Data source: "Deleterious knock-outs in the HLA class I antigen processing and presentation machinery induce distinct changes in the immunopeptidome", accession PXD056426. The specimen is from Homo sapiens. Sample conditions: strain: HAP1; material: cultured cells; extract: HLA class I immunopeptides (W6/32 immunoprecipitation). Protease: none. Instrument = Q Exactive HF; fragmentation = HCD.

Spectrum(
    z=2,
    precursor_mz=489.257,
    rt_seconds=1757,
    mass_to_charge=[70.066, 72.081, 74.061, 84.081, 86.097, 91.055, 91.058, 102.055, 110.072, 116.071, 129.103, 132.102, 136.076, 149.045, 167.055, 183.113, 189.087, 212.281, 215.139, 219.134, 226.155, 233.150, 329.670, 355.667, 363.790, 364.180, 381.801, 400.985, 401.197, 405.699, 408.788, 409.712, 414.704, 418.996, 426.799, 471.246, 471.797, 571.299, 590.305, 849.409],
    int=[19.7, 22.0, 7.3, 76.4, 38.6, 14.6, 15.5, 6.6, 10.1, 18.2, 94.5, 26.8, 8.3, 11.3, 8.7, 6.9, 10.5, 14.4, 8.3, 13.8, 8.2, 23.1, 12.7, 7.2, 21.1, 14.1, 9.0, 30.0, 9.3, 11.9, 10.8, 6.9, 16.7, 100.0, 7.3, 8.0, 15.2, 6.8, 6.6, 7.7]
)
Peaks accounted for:
mz,ion
132.102,y1 +L
233.150,y2 +T
849.409,y8
571.299,b5
329.670,b6(2+) +S
215.139,y2-H2O
183.113,b2-NH3
364.180,b7-H2O(2+)
414.704,b8-H2O(2+)
74.061,imm T
84.081,imm K-NH3
86.097,imm L/I
110.072,imm H
Possible sequences:
  KAFSHSSTL (firm, 98%)
Elemental formula: C43H68N12O14 | Share of listed intensity explained: 33% | Cleavages seen: 5 of 8 | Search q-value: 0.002 | Protein: Zinc finger protein 91 (ZNF91, Q05481) | Residues: 301-309 | Protein's organism: Homo sapiens | Order not shown by the fragments: A2-H5